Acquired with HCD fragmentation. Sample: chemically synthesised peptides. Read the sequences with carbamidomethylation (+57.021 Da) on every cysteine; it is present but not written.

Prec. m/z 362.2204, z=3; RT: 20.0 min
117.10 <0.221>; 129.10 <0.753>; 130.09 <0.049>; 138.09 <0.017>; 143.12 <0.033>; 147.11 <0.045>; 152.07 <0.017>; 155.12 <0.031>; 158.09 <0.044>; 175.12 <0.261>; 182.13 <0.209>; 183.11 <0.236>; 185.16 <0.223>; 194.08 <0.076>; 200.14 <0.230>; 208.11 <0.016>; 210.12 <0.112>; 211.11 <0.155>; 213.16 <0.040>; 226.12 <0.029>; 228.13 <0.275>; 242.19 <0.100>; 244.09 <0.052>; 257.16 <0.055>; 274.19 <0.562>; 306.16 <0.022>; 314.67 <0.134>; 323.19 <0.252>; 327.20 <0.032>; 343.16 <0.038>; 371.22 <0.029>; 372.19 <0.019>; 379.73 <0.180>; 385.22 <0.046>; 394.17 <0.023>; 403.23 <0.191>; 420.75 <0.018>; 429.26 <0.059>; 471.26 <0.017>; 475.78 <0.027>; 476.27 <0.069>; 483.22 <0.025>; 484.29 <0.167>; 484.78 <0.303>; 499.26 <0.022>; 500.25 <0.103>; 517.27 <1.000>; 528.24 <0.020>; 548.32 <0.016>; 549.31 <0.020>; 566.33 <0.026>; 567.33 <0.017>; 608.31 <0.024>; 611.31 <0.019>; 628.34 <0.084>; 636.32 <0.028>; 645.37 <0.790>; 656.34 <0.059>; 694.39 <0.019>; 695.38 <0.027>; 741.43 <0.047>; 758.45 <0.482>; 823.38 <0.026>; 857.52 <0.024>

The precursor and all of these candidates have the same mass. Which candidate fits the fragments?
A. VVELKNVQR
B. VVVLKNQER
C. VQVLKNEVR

Candidate C. b and y ion matches: 1 for A, 1 for B and 12 for C.

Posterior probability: 0.99
Fragment assignments:
mz,ion
158.09,y1-NH3
175.12,y1
185.16,int VL-CO
200.14,a2
210.12,b2-H2O
211.11,b2-NH3
213.16,int VL
228.13,b2
242.19,int LK
244.09,int NE
257.16,y2-NH3
274.19,y2
314.67,y5-NH3(2+)
323.19,y5(2+)
327.20,b3
343.16,int NEV
371.22,y6-NH3(2+)
372.19,int KNE
379.73,y6(2+)
385.22,y3-H2O
403.23,y3
420.75,y7-NH3(2+)
429.26,y7(2+)
471.26,int KNEV
484.29,y8-H2O(2+)
484.78,y8-NH3(2+)
499.26,y4-H2O
500.25,y4-NH3
517.27,y4
628.34,y5-NH3
645.37,y5
741.43,y6-NH3
758.45,y6
857.52,y7